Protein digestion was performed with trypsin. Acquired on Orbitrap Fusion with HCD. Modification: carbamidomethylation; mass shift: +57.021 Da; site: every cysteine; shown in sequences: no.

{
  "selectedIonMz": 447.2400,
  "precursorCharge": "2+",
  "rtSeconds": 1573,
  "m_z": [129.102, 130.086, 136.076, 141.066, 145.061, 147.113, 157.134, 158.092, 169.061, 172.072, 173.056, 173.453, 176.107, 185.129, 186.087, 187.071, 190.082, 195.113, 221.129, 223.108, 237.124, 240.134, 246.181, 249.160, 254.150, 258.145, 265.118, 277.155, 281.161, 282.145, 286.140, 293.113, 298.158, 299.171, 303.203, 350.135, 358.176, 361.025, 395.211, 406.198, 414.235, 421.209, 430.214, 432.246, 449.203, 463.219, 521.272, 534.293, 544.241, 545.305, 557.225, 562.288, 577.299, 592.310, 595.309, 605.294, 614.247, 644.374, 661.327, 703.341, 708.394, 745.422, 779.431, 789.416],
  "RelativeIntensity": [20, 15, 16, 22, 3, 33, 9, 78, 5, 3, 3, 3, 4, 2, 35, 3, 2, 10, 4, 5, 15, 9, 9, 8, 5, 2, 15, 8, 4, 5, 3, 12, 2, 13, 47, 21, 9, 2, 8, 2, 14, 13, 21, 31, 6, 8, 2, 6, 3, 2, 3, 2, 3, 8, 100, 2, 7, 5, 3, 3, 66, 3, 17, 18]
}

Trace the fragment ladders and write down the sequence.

Neutral precursor mass: 892.465 Da, from m/z 447.2400 at charge 2+.

The y ions, taken from the C-terminus, build up from water plus a proton (19.018):
y1 147.113: +128.095 = K
y2 246.181: +99.068 = V
y3 303.203: +57.022 = G
y4 432.246: +129.043 = E
y5 595.309: +163.063 = Y
y6 708.394: +113.085 = L/I
y7 779.431: +71.037 = A
The gap from the last y ion to the whole peptide (MH+) is 114.04, which corresponds to N

We read the b series from the N-terminus, starting from a proton (1.007):
b2 186.087: +185.080 = possibly A + N, or G + Q (order not shown)
b3 299.171: +113.084 = L/I

NALYEGVK, calculated mass 892.465 Da, is the peptide that was matched. The masses do not tell L from I, so that choice is not read from the ladders.

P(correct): 0.99
Interpreted peaks: 129.102 = y1-H2O, 130.086 = y1-NH3, 136.076 = Imm-Y, 147.113 = y1, 157.134 = int. AL-CO, 158.092 = a2, 169.061 = b2-NH3, 185.129 = int. AL, 186.087 = b2, 187.071 = int. EG, 246.181 = y2, 249.160 = int. LY-CO, 265.118 = int. YE-CO, 277.155 = int. LY, 281.161 = b3-H2O, 282.145 = b3-NH3, 286.140 = int. EGV, 293.113 = int. YE, 298.158 = y5^2, 299.171 = b3, 303.203 = y3, 350.135 = int. YEG, 406.198 = int. LYE, 414.235 = y4-H2O, 432.246 = y4, 449.203 = int. YEGV, 463.219 = int. LYEG, 577.299 = y5-H2O, 595.309 = y5, 708.394 = y6, 779.431 = y7